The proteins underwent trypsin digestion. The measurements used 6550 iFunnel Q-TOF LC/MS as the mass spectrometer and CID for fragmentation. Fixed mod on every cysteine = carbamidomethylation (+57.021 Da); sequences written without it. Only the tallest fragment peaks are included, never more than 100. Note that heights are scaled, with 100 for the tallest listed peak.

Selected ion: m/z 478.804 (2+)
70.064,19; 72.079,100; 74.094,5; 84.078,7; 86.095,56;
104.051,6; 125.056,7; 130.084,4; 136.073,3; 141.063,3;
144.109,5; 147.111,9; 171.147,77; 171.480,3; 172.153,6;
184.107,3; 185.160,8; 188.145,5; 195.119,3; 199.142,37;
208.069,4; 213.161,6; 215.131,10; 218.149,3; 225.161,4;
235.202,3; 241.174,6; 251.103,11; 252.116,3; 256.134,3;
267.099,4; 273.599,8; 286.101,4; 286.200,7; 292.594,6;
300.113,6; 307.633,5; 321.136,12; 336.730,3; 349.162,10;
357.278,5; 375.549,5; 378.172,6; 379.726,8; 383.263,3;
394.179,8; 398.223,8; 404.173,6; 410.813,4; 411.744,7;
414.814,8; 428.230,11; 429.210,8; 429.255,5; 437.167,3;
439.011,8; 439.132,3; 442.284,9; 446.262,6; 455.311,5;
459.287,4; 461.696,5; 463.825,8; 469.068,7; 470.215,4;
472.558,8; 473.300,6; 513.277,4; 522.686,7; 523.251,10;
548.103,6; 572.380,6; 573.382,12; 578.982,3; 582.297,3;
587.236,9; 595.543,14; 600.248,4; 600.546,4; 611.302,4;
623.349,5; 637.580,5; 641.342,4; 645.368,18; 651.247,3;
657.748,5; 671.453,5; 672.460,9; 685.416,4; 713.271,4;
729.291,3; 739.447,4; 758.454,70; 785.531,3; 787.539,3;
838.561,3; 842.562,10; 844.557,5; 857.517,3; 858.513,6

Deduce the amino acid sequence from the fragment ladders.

With m/z 478.804 and charge 2+, the precursor has a neutral mass of 955.593 Da.

y ladder (C-terminus first), start = water + proton (19.018):
y1 147.111: +128.093 = K
y2 218.149: +71.038 = A
y4 459.287: +241.138 = maybe L/I + Q; order not shown
y5 645.368: +186.081 = W
y6 758.454: +113.086 = L/I
y7 857.517: +99.063 = V
How far from the last y ion to MH+? 99.08 = V

Here is the b series, read from the N-terminus and starting from a proton (1.007):
b2 199.142: +198.135 = maybe V + V
b(n) 739.447: +540.305 = residues left unassigned
How far from the last b ion to MH+ minus water? 199.14 = maybe A + K; order not shown

So far the sequence reads VVLW(241.138 Da)AK, with masses in place of the unread parts. Leu and Ile weigh the same, so both are written L.

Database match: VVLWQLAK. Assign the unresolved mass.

QL weighs 241.143, for the gap of 241.138.
The whole peptide comes to 955.585 Da, against 955.593 measured.

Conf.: probable
Assignments: 147.111 (y1), 218.149 (y2), 459.287 (y4), 645.368 (y5), 758.454 (y6), 379.726 (y6++), 857.517 (y7), 429.255 (y7++), 199.142 (b2), 739.447 (b6), 130.084 (y1-NH3), 171.147 (a2), 72.079 (immonium V), 86.095 (immonium L/I)